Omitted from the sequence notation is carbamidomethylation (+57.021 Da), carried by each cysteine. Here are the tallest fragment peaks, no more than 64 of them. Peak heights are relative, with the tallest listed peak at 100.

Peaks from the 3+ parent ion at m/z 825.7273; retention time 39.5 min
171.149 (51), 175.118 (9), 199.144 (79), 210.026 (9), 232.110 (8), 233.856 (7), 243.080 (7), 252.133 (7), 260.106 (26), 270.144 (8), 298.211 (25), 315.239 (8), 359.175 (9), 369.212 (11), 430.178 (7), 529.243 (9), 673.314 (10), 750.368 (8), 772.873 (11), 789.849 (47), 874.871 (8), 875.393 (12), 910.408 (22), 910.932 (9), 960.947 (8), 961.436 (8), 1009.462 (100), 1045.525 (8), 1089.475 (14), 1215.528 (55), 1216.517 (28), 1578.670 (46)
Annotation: 175.12 [y_1], 1215.53 [y_10], 1578.67 [y_13], 789.85 [y_13(2+)], 910.41 [y_16(2+)], 960.95 [y_17(2+)], 1009.46 [y_18(2+)], 1089.48 [y_19(2+)], 199.14 [b_2], 298.21 [b_3], 171.15 [a_2], 232.11 [internal VC-CO], 252.13 [internal PTA-H2O], 260.11 [internal VC], 270.14 [internal PTA], 359.18 [internal VVC], 369.21 [internal PTAV]
First choice: VVVCPTAVAPEHPDSYYNVSDR, probability 0.90
Calculated monoisotopic mass: 2474.1536 Da | Cleavages seen: 8 of 21 | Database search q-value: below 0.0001 | Neutral mass: 2474.160 Da | Order taken from the database: A7-A9, P10-H12, P13-D21

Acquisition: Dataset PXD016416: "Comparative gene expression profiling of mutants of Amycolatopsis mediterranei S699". The sample originates from Amycolatopsis mediterranei S699. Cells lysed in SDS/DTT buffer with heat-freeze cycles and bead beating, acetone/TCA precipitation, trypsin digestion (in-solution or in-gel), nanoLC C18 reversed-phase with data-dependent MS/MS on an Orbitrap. Recorded for this sample: material: cells. Proteolysis was carried out with trypsin. The instrument used was Q Exactive.